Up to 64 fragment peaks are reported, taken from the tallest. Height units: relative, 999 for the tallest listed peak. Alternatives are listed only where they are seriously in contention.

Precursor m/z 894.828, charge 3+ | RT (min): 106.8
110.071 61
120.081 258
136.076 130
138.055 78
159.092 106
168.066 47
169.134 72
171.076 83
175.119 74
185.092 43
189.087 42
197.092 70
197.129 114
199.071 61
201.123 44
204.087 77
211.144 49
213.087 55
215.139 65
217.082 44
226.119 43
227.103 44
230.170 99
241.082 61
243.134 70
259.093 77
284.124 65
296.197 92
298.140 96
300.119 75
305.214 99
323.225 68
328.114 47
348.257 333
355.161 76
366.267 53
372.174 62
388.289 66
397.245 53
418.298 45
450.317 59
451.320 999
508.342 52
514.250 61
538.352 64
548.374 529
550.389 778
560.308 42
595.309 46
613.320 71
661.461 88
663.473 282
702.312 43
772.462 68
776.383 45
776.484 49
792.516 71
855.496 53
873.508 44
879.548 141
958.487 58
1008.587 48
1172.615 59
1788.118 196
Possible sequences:
1. TSEPVVYSLITLLEEESEIVK(tmtpro), 99%
Mods: a TMTpro tag on K21
Calculated mass: 2681.4587 Da
Explained intensity: 55%
Bond coverage: 10 of 20
Protein: RNA helicase (Dhx57, A0A0G2JZH9)
Organism: Rattus norvegicus
Neutral mass: 2681.462 Da
Marked peaks: 136.076 -> Y immonium, 169.134 -> int PV-28, 171.076 -> b2-18, 189.087 -> b2, 197.129 -> int PV, 199.071 -> int SE-18, 201.123 -> int SL, 215.139 -> int IT, 217.082 -> int SE, 227.103 -> int EP, 241.082 -> int EE-18, 243.134 -> int LE, 259.093 -> int EE, 296.197 -> int PVV, 300.119 -> b3-18, 305.214 -> intact tag, 372.174 -> int LEE, 451.320 -> y1, 514.250 -> b5, 550.389 -> y2, 595.309 -> b6-18, 613.320 -> b6, 663.473 -> y3, 776.383 -> b7, 792.516 -> y4, 879.548 -> y5, 958.487 -> b9-18, 1008.587 -> y6, 1172.615 -> b11-18

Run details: This sample is of Rattus norvegicus origin. Sample details: material: hippocampus; time: young adult (8 weeks old at start); tmt mix: ethanol gavage and water gavage rats; fraction: 19. Enzymatic digestion was performed using trypsin. Tandem mass spectra were obtained on Q Exactive HF.